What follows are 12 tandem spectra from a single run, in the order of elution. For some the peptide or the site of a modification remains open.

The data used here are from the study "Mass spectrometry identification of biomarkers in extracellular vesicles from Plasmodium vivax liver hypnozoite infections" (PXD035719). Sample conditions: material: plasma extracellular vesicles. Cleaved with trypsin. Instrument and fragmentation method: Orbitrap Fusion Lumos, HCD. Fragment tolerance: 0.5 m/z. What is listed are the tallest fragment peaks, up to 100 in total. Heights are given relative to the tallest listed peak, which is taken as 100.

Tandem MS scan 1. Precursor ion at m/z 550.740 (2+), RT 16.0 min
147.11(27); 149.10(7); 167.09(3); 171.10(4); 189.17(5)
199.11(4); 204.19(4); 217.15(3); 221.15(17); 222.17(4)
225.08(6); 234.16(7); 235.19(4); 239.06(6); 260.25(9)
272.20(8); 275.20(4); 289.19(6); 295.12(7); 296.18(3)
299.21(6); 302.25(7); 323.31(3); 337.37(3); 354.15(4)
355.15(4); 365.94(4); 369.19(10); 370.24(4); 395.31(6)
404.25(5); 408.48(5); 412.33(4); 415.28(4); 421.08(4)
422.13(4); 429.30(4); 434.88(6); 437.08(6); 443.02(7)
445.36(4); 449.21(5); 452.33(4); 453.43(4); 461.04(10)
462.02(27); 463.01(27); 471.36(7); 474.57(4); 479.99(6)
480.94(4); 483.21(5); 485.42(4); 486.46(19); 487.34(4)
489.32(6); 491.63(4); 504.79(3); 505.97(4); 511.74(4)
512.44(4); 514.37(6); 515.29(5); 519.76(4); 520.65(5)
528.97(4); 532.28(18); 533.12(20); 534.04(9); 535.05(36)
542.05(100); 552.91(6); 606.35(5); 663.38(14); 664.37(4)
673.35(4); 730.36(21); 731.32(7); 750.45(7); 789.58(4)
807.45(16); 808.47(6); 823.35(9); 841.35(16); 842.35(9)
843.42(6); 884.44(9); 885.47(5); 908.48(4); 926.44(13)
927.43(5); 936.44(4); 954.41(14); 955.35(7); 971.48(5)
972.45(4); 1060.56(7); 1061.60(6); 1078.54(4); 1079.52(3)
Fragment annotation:
147.11: y1
260.25: y2
489.32: y4
884.44: y7
971.48: y8
486.46: y8++
217.15: b2
841.35: b7
954.41: b8
471.36: y4-H2O
199.11: b2-H2O
823.35: b7-H2O
936.44: b8-H2O
189.17: a2
926.44: a8
542.05: parent-H2O++
842.35: b7 isotope
885.47: y7 isotope
955.35: b8 isotope
972.45: y8 isotope
Possible peptides:
* ESDEETQIK, carrying a sodium ion in place of a proton (+21.982 Da) at an undetermined site 90%
Precursor neutral mass: 1099.465 Da

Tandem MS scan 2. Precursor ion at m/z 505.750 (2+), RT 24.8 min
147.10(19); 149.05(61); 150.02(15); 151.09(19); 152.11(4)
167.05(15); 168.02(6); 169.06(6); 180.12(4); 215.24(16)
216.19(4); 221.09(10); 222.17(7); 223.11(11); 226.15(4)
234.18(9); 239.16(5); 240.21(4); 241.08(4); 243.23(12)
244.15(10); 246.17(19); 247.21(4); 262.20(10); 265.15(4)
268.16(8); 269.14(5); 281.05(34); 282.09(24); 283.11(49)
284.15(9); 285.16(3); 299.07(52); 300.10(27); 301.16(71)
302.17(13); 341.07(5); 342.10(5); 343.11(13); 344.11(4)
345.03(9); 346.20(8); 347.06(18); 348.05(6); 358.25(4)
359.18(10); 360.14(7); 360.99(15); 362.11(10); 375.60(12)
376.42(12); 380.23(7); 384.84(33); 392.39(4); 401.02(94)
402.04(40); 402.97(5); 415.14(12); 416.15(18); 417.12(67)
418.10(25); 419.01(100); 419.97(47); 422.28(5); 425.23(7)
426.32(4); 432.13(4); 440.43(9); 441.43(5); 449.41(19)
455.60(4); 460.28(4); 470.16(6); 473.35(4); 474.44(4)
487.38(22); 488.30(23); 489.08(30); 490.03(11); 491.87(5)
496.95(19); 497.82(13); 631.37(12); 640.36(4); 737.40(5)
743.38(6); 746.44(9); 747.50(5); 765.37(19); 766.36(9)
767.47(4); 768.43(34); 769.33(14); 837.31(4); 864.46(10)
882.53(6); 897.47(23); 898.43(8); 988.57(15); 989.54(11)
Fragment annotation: nothing assigned
Possible peptides: no peptide assigned
Precursor neutral mass: 1009.485 Da

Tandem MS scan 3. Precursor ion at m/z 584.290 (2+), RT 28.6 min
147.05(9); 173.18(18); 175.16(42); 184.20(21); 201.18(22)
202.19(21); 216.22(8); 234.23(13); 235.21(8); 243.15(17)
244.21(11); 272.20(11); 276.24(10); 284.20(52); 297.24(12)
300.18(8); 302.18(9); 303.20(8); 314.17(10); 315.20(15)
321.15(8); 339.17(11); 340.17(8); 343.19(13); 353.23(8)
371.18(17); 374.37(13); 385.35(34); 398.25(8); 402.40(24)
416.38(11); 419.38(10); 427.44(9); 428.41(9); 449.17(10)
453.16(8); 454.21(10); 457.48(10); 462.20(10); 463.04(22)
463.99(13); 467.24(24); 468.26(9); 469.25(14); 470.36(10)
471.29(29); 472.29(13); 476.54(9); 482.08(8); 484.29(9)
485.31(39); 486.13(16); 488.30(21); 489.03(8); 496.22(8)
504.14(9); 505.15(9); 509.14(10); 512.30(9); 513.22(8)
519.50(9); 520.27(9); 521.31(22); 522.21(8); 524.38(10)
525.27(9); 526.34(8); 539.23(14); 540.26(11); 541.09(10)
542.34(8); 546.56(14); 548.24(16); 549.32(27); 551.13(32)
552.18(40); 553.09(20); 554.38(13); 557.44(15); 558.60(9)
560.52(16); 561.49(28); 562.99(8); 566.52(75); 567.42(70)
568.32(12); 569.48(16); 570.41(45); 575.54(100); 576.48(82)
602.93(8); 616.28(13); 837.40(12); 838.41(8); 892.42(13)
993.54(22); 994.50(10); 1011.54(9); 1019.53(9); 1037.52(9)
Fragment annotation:
175.16: y1
303.20: y2
374.37: y3
488.30: y4
616.28: y5
484.29: y8++
201.18: b2
314.17: b3
552.18: b5
993.54: b9
471.29: y4-NH3
1037.52: y9-NH3
173.18: a2
575.54: parent-H2O++
994.50: b9 isotope
Possible peptides:
* LSISEQNAQR and a sodium ion in place of a proton (+21.982 Da), position not fixed by the fragments 90%
Precursor neutral mass: 1166.565 Da

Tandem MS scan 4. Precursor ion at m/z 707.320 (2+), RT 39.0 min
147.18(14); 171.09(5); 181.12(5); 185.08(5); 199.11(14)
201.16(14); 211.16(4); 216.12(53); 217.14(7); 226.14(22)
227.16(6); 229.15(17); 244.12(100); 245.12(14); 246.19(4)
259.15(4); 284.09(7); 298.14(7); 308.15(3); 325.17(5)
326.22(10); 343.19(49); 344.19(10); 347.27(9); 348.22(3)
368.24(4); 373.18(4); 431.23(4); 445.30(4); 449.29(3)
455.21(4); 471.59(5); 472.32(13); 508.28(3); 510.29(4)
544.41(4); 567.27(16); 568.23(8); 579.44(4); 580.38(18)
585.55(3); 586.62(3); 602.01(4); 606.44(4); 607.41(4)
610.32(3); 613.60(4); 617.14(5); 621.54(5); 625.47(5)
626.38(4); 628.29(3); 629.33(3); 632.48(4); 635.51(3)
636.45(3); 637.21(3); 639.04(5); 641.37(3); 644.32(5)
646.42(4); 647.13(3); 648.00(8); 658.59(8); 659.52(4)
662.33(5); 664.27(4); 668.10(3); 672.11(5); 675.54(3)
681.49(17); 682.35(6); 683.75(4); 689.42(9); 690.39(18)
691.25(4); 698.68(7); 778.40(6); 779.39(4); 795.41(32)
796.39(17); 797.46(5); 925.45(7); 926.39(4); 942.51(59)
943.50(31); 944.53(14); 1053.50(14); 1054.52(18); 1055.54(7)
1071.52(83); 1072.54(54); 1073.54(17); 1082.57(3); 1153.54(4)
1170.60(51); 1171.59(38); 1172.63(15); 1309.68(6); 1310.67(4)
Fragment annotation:
147.18: y1
246.19: y2
347.27: y3
510.29: y4
567.27: y5
681.49: y6
795.41: y7
942.51: y8
1071.52: y9
1170.60: y10
244.12: b2
343.19: b3
472.32: b4
229.15: y2-NH3
778.40: y7-NH3
925.45: y8-NH3
1053.50: y9-H2O
1054.52: y9-NH3
1153.54: y10-NH3
226.14: b2-H2O
325.17: b3-H2O
326.22: b3-NH3
455.21: b4-NH3
216.12: a2
568.23: y5 isotope
682.35: y6 isotope
779.39: y7-NH3 isotope
796.39: y7 isotope
926.39: y8-NH3 isotope
943.50: y8 isotope
1055.54: y9-NH3 isotope
1072.54: y9 isotope
1171.59: y10 isotope
Possible peptides:
* NEVEFNNGM[Dioxidation]TVK 90%
Backbone bonds with an ion: 10 of 11
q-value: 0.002
Precursor neutral mass: 1412.625 Da

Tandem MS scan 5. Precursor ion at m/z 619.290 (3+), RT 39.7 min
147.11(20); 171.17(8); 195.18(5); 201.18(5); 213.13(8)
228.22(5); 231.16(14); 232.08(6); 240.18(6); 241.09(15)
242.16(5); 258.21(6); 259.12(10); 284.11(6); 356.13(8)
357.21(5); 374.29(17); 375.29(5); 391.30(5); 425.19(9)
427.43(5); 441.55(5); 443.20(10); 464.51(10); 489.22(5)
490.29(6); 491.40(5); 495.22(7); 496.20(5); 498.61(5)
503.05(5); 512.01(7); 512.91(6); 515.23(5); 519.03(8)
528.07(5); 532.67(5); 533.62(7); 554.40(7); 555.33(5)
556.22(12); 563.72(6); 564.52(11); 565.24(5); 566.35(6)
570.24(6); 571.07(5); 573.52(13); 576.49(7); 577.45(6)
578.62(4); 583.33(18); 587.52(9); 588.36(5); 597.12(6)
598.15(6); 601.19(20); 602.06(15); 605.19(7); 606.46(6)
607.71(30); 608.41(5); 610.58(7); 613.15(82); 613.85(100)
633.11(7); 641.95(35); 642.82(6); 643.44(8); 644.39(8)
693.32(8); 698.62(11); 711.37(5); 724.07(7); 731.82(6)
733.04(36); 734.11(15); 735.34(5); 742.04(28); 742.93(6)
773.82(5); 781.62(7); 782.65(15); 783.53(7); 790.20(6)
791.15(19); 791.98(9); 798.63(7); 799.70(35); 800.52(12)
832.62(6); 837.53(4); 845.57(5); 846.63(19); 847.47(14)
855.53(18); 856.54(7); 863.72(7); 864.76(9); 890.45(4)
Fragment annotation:
147.11: y1
643.44: y6
464.51: y8++
573.52: y9++
641.95: y10++
698.62: y11++
259.12: b2
711.37: b6
607.71: b9++
241.09: b2-H2O
443.20: b4-H2O
556.22: b5-H2O
693.32: b6-H2O
846.63: b14-H2O++
231.16: a2 or b4++
374.29: y3 or b3
733.04: b12-H2O++ or y12-H2O++
742.04: b12++ or y12++
799.70: y13++ or y7
Possible peptides:
* EEDSLHW[Dioxidation]QRPGDVQK 80%
* anything else 20%
Precursor neutral mass: 1854.848 Da

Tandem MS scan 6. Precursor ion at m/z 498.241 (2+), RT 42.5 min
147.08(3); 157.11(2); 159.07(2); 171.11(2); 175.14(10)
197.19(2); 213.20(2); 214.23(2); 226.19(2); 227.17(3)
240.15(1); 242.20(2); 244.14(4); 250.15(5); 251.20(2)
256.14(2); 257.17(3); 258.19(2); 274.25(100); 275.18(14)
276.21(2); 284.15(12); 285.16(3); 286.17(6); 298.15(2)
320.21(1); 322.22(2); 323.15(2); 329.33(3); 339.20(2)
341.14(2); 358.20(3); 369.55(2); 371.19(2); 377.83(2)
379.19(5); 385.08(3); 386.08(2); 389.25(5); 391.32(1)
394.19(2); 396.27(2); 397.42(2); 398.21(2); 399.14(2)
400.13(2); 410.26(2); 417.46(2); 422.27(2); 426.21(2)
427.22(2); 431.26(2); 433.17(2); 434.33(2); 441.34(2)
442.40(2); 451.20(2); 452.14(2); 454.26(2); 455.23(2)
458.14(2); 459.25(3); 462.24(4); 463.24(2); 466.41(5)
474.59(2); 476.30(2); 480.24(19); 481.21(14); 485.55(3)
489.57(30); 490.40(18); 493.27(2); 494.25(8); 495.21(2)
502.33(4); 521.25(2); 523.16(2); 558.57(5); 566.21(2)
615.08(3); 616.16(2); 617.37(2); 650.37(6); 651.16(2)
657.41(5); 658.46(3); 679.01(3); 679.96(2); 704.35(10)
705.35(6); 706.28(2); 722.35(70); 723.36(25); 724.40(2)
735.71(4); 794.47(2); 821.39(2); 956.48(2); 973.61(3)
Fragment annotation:
175.14: y1
274.25: y2
389.25: y3
502.33: y4
617.37: y5
379.19: b3
494.25: b4
722.35: b6
821.39: b7
257.17: y2-NH3
704.35: b6-H2O
214.23: a2
489.57: parent-H2O++
495.21: b4 isotope
723.36: b6 isotope
Possible peptides:
* QIDDIDVR with a sodium ion in place of a proton (+21.982 Da); the site is not settled 90%
Precursor neutral mass: 994.467 Da

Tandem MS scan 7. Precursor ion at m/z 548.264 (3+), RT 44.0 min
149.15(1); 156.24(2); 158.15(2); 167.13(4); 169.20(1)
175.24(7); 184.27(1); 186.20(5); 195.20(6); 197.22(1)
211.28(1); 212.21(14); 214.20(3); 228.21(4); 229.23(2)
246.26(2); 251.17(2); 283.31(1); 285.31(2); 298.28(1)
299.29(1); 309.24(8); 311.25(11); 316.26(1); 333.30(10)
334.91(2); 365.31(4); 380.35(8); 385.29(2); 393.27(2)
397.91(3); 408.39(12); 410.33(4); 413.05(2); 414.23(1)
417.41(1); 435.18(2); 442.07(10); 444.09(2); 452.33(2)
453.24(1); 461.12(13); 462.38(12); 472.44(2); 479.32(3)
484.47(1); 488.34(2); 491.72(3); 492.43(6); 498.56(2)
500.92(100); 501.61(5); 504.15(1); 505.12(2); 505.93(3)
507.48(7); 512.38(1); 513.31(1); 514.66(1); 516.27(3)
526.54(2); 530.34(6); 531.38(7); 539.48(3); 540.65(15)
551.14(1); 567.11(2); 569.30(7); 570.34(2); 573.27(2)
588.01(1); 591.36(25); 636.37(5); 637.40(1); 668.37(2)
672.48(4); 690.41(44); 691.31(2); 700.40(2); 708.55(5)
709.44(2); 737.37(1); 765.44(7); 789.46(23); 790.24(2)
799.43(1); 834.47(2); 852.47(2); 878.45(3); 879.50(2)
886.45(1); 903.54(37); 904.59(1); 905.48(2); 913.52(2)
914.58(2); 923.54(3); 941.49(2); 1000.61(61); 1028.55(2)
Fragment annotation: nothing assigned
Possible peptides: unknown
Precursor neutral mass: 1641.770 Da

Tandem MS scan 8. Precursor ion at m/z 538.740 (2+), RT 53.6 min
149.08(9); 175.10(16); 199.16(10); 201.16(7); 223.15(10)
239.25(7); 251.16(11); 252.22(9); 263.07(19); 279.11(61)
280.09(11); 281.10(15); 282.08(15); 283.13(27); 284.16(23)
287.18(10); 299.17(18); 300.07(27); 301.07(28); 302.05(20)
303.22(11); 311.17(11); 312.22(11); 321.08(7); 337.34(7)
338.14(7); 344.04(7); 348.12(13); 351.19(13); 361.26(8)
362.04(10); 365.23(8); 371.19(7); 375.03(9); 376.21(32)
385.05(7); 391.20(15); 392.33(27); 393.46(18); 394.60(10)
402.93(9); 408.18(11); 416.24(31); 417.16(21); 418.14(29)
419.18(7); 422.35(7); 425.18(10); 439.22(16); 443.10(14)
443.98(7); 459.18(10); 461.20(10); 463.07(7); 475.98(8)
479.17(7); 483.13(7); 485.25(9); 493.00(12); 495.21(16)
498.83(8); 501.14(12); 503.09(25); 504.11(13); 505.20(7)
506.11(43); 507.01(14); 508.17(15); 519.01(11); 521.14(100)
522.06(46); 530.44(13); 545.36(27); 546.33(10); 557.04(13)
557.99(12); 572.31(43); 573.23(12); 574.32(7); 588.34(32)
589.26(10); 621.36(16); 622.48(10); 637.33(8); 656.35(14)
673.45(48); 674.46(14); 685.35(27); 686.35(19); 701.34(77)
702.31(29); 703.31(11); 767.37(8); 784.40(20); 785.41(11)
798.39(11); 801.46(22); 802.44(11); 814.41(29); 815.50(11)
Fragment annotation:
175.10: y1
338.14: y2
501.14: y3
588.34: y4
701.34: y5
814.41: y6
263.07: b2
376.21: b3
321.08: y2-NH3
483.13: y3-H2O
348.12: a3
589.26: y4 isotope
702.31: y5 isotope
815.50: y6 isotope
Possible peptides:
* M[Oxidation]DILSYM[Dioxidation]R 40%
* anything else 60%
Precursor neutral mass: 1075.465 Da

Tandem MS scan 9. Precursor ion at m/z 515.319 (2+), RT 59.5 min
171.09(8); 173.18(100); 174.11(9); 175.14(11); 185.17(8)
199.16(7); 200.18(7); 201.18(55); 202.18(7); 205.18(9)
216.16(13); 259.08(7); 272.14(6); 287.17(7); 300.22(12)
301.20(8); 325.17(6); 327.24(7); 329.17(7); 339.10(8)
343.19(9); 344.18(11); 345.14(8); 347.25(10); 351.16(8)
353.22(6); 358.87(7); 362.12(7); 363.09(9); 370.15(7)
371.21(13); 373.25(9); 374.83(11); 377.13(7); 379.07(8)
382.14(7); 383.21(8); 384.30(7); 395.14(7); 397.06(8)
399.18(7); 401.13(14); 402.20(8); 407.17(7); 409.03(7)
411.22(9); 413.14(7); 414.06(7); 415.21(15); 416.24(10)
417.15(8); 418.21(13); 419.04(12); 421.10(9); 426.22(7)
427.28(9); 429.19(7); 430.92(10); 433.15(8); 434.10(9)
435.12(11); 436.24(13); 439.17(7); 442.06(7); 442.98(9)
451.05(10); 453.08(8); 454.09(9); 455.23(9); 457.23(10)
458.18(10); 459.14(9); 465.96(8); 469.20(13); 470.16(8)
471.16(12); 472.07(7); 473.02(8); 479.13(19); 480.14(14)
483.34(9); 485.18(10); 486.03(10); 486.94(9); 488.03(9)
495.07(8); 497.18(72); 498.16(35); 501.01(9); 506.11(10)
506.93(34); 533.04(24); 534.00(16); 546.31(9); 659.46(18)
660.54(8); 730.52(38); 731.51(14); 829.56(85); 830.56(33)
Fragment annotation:
347.25: y3
418.21: y4
546.31: y5
659.46: y6
730.52: y7
829.56: y8
201.18: b2
300.22: b3
371.21: b4
216.16: y2-H2O
329.17: y3-H2O
353.22: b4-H2O
173.18: a2
272.14: a3
660.54: y6 isotope
731.51: y7 isotope
830.56: y8 isotope
Possible peptides:
* TVVALQALSK 99%
Backbone bonds with an ion: 6 of 9
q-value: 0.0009
Precursor neutral mass: 1028.623 Da

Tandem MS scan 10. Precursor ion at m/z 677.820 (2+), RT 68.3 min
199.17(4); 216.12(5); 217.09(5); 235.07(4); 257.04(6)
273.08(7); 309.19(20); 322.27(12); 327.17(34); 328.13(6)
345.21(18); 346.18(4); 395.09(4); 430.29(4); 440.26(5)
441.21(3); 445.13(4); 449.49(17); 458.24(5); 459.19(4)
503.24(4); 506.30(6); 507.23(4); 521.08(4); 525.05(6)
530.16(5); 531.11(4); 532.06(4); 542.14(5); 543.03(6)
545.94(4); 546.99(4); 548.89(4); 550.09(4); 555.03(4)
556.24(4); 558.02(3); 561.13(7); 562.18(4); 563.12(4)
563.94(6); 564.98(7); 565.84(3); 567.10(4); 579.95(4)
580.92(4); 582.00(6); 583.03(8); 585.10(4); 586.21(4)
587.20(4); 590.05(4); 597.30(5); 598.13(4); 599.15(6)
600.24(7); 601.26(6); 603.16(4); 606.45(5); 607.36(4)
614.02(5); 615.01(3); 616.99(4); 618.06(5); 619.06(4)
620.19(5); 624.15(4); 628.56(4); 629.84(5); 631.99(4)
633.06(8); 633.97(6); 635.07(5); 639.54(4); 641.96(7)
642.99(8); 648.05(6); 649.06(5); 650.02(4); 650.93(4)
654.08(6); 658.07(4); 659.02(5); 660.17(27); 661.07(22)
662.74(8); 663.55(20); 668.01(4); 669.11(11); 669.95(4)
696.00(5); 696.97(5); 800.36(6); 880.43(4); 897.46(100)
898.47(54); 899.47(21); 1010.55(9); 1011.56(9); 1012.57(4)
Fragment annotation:
322.27: y2
600.24: y4
800.36: y6
897.46: y7
449.49: y7++
1010.55: y8
217.09: b2
345.21: b3
458.24: b4
880.43: y7-NH3
199.17: b2-H2O
327.17: b3-H2O
440.26: b4-H2O
430.29: a4
669.11: parent-H2O++
898.47: y7 isotope
Possible peptides:
* ESQLPTVM[Dioxidation]DFR 90%
Backbone bonds with an ion: 6 of 10
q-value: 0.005
Precursor neutral mass: 1353.625 Da

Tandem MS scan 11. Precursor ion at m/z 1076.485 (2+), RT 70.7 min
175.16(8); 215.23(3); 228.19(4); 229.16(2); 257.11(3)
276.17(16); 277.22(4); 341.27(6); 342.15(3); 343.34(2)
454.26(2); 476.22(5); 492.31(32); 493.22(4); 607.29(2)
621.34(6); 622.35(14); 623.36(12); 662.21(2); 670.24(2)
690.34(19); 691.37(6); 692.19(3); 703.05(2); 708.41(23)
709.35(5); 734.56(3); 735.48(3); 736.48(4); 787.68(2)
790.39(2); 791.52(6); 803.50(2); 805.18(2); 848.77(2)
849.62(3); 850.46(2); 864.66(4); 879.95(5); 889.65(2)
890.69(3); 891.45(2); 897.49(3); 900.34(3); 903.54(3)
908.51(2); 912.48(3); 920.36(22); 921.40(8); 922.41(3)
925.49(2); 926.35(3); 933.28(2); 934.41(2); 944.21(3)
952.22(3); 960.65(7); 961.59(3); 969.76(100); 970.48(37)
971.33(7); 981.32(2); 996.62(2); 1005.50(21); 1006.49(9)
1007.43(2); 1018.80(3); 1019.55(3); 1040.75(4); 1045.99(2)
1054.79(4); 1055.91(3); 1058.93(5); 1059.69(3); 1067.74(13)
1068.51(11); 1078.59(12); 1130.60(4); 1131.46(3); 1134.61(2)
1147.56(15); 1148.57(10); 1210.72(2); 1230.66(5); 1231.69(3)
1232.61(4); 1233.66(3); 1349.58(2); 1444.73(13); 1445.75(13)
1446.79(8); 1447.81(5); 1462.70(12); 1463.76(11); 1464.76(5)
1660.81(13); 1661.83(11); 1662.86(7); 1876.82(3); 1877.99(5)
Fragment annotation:
175.16: y1
276.17: y2
492.31: y4
607.29: y5
708.41: y6
920.36: y8
1019.55: y9
1147.56: y10
1349.58: y12
1462.70: y13
969.76: y18++
215.23: b2
690.34: b7
803.50: b8
1005.50: b10
1232.61: b12
1444.73: b14
1660.81: b16
1876.82: b18
1130.60: y10-NH3
1445.75: y13-NH3
454.26: a5
1067.74: parent-H2O++
493.22: y4 isotope
709.35: y6 isotope
921.40: y8 isotope
1006.49: b10 isotope
1131.46: y10-NH3 isotope
1148.57: y10 isotope
1233.66: b12 isotope
1446.79: y13-NH3 isotope
1463.76: y13 isotope
1661.83: b16 isotope
Possible peptides:
* VDVPAADLSDQVPDTDSETR with a sodium ion in place of a proton (+21.982 Da); the site is not settled 90%
Precursor neutral mass: 2150.955 Da

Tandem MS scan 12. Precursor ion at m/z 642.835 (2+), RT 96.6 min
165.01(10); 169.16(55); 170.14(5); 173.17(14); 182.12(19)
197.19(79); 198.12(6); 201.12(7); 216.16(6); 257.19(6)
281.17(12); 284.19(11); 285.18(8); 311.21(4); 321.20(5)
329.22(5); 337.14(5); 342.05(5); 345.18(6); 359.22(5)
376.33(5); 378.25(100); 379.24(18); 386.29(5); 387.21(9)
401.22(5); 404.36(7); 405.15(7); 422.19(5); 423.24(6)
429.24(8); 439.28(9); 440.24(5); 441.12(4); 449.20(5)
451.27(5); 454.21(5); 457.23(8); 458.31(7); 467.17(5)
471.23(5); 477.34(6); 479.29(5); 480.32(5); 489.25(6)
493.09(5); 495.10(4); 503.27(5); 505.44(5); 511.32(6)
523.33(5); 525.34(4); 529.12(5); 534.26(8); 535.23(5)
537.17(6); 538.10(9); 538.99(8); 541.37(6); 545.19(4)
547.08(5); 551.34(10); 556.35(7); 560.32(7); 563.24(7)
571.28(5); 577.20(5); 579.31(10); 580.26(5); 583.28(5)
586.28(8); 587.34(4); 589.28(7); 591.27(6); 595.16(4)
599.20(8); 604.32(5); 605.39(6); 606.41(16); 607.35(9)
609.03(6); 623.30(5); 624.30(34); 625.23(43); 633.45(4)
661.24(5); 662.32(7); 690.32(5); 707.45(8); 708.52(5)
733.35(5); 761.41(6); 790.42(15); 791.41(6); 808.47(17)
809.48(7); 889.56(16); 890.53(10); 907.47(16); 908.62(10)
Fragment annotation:
182.12: y1
281.17: y2
378.25: y3
477.34: y4
534.26: y5
201.12: b2
329.22: b3
386.29: b4
457.23: b5
604.32: b6
808.47: b8
907.47: b9
311.21: b3-H2O
439.28: b5-H2O
586.28: b6-H2O
733.35: b7-H2O
790.42: b8-H2O
889.56: b9-H2O
173.17: a2
429.24: a5
379.24: y3 isotope
809.48: b8 isotope
890.53: b9-H2O isotope
908.62: b9 isotope
Possible peptides:
* TVQGAFFGVPVY 99%
Backbone bonds with an ion: 10 of 11
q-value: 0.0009
Precursor neutral mass: 1283.655 Da